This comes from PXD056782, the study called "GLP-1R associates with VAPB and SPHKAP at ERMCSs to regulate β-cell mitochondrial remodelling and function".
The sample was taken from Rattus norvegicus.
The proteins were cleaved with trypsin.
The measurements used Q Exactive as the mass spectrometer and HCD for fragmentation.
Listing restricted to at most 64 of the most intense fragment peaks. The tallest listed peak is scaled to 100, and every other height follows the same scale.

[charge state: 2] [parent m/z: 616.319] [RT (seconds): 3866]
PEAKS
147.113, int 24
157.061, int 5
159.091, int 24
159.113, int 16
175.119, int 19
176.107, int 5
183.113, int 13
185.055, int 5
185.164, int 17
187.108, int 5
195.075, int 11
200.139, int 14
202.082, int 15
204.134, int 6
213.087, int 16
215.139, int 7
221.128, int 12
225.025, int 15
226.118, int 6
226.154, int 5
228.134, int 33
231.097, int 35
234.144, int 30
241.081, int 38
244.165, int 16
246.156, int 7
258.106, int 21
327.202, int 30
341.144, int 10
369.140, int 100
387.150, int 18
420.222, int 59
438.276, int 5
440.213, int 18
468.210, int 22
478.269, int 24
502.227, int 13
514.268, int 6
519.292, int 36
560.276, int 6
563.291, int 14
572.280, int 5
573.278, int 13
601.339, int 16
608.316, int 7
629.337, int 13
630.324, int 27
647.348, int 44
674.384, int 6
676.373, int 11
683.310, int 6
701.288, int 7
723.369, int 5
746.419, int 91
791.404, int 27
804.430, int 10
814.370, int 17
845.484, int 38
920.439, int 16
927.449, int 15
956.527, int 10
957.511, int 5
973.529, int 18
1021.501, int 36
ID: EEQVVQVWSK
ID confidence: secure
Modifications: none
Elemental formula: C55H86N14O18
Intensity explained: 61%
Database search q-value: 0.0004
Source protein: Proline-rich coiled-coil 2C (Prrc2c, A0ABK0LXS5)
Location: 1689-1698
Protein's organism: Rattus norvegicus
Precursor neutral mass: 1230.623 Da
Assignments: 147.11 = y1, 159.09 = imm(W), 200.14 = QV-CO internal, 228.13 = QV internal, 231.10 = a2, 234.14 = y2, 241.08 = b2-H2O, 258.11 = EQ internal, 327.20 = QVV internal, 369.14 = b3-H2O, 387.15 = b3, 420.22 = y3, 468.21 = b4-H2O, 478.27 = y8-H2O 2+, 519.29 = y4, 629.34 = y5-H2O, 630.32 = y5-NH3, 647.35 = y5, 746.42 = y6, 845.48 = y7, 956.53 = y8-NH3, 973.53 = y8